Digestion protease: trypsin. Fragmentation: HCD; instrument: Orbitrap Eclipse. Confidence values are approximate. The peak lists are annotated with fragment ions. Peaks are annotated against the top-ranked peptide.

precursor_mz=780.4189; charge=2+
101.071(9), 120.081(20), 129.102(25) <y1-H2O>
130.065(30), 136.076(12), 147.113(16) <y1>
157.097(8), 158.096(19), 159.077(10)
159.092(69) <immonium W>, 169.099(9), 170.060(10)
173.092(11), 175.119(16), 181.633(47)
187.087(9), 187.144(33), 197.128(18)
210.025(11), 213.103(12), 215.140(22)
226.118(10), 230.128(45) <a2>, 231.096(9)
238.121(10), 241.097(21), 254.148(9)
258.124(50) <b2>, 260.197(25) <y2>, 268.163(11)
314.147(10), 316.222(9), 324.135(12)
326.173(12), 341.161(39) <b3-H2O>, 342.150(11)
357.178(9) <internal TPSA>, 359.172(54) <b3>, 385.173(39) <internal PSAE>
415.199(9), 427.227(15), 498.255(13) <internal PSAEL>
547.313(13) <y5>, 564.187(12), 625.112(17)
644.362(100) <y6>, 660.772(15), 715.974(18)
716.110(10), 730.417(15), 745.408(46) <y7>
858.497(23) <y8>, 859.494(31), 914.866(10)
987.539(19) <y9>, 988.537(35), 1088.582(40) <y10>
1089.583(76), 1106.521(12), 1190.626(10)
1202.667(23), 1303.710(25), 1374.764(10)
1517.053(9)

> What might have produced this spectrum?
WATLTELTPSAELK (near certain, 99%)